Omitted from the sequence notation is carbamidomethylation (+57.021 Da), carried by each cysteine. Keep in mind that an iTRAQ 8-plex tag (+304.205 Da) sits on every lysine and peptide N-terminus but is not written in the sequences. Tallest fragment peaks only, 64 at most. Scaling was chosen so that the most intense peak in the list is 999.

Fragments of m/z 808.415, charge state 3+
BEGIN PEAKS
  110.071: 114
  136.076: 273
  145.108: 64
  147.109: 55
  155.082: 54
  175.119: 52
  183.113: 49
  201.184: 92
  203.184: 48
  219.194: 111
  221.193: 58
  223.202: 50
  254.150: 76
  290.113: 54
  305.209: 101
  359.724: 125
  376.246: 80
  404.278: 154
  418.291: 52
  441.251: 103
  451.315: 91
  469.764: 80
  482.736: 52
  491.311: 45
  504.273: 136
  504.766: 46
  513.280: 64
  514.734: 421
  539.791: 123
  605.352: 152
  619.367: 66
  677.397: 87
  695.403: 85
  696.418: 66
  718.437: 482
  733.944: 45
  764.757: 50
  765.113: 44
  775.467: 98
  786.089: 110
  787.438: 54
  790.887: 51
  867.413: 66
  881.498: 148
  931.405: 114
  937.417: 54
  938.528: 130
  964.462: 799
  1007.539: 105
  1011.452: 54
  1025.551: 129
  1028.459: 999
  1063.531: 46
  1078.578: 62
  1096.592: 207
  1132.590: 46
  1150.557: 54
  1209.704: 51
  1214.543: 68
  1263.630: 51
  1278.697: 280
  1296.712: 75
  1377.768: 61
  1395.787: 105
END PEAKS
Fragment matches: 1028.459 = y9, 964.462 = y9-CH4SO, 718.437 = b4, 514.734 = y9²⁺, 1278.697 = b10-H2O, 136.076 = Imm-Y, 1096.592 = b8, 404.278 = b1, 605.352 = b3, 881.498 = b5, 938.528 = b6, 1025.551 = b7, 931.405 = y8, 1395.787 = b11, 1007.539 = b7-H2O, 305.209 = intact tag, 254.150 = internal-VPG, 1296.712 = b10, 1214.543 = y11, 867.413 = y8-CH4SO, 1078.578 = b8-H2O, 1377.768 = b11-H2O, 1150.557 = y11-CH4SO, 155.082 = internal-PG, 482.736 = y9-CH4SO²⁺, 175.119 = y1, 1063.531 = y10-CH4SO, 491.311 = b2
Best match: VSNLYGSALSVPGFGM(ox)FSNR
Assignment confidence: confident
Monoisotopic mass: 2422.2258 Da | Explained intensity: 67% | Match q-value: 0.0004 | Taxon: Phaeodactylum tricornutum | Stretches of unproven order: G13-N19

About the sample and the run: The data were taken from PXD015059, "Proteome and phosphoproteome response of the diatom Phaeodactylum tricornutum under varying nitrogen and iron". The biological material was derived from Phaeodactylum tricornutum. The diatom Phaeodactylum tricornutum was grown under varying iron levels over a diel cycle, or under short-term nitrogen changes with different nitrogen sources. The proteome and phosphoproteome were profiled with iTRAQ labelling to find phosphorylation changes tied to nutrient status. Experimental condition: material: cells. enzyme=trypsin. Mass spectrometer used: LTQ Orbitrap Velos.